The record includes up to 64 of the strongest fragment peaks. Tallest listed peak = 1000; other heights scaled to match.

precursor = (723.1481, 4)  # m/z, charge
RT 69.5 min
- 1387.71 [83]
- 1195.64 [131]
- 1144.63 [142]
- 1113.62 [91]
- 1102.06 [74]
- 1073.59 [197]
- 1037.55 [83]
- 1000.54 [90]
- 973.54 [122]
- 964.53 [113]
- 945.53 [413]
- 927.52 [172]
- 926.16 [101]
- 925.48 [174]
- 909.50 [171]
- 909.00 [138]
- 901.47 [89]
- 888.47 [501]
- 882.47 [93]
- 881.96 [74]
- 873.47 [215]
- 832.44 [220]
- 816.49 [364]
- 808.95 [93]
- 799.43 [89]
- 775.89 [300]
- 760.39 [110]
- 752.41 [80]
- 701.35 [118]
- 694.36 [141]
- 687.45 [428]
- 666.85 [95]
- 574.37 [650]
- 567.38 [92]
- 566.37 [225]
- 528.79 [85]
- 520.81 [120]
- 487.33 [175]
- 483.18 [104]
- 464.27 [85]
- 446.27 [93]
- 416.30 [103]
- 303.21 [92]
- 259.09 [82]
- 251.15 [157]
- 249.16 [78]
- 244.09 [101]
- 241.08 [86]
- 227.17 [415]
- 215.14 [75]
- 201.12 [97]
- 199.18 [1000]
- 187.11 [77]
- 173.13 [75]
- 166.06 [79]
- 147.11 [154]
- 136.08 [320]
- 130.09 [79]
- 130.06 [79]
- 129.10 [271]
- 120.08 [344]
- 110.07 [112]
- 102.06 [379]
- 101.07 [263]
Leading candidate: LLTAERDKLSVLYNEAQEELSALRK
Match probability: 99%
Formula: C126H213N35O42 | Explained intensity: 78% | Bond coverage: 20 of 24 | From protein: Centrosomal protein of 135 kDa (CEP135, Q66GS9) | Protein positions: 528-552 | Observed mass: 2888.563 Da
Assigned peaks: 147.11 -> y1, 303.21 -> y2, 416.30 -> y3, 487.33 -> y4, 574.37 -> y5, 687.45 -> y6, 816.49 -> y7, 945.53 -> y8, 1073.59 -> y9, 1144.63 -> y10, 1387.71 -> y12, 694.36 -> y12++, 775.89 -> y13++, 832.44 -> y14++, 881.96 -> y15++, 925.48 -> y16++, 888.47 -> y23+++, 926.16 -> y24+++, 227.17 -> b2, 799.43 -> b7, 927.52 -> b8, 464.27 -> b8++, 520.81 -> b9++, 808.95 -> b14++, 873.47 -> b15++, 909.00 -> b16++, 1037.55 -> b18++, 1102.06 -> b19++, 129.10 -> y1-H2O, 130.09 -> y1-NH3, 528.79 -> y9-NH3++, 199.18 -> a2, 173.13 -> LS-CO internal, 187.11 -> SV internal, 201.12 -> LS internal, 215.14 -> LT internal, 241.08 -> EE-H2O internal, 244.09 -> NE internal, 259.09 -> EE internal, 101.07 -> immonium Q, 102.06 -> immonium E, 136.08 -> immonium Y, 909.50 -> b16++ iso1

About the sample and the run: Taxonomy: Homo sapiens. Sample conditions: material: ejaculated spermatozoa. For digestion, trypsin was used. The fragmentation method was HCD.